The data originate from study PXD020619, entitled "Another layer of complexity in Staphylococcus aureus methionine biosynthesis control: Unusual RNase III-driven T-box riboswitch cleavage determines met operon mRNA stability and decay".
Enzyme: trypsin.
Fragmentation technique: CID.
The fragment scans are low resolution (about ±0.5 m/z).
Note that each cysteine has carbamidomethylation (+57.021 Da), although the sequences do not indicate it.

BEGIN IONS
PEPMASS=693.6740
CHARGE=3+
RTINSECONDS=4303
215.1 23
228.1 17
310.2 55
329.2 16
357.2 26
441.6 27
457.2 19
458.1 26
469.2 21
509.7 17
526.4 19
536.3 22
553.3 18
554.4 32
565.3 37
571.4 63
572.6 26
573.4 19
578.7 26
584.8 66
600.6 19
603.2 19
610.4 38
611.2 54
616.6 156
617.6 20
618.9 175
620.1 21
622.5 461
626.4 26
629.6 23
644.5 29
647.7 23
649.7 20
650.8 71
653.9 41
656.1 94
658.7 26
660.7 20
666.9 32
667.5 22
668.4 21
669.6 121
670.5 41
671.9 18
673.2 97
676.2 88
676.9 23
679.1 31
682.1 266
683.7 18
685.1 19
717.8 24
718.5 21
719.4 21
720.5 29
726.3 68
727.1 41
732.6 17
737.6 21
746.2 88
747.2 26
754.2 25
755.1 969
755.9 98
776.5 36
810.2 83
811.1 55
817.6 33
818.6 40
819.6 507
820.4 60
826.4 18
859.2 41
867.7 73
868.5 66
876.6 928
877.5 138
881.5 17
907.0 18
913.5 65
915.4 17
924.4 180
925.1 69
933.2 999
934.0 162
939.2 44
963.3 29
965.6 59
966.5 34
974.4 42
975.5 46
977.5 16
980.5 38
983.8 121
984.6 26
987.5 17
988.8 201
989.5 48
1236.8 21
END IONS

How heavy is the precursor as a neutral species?
Taking the proton mass 1.00728 off the m/z and then multiplying by 3 gives 2078.000 Da.

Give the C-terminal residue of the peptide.
K (lysine).

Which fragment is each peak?
b2 at 215.1, b3-H2O at 310.2, y4-H2O at 469.2, b5 at 571.4, b5 isotope at 572.6, y16-H2O+++ or y5 at 616.6, y10++ at 618.9, y16+++ at 622.5, y17+++ at 656.1, y11++ at 669.6, y13-H2O++ or y13-NH3++ at 746.2, y13++ at 755.1, y14++ at 819.6, y15++ at 876.6, y7 at 913.5, y16-H2O++ or y16-NH3++ at 924.4, y16++ at 933.2, y17++ at 983.8

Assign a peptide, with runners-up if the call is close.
{"LTLNEGNTPLIHCENMSK(+8)": 0.99}

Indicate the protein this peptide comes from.
Threonine synthase (thrC, A0A0H3KG89), residues 24 to 41.

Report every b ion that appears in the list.
b2 and b5.

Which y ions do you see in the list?
y7, y10, y11, y13, y14, y15, y16 and y17.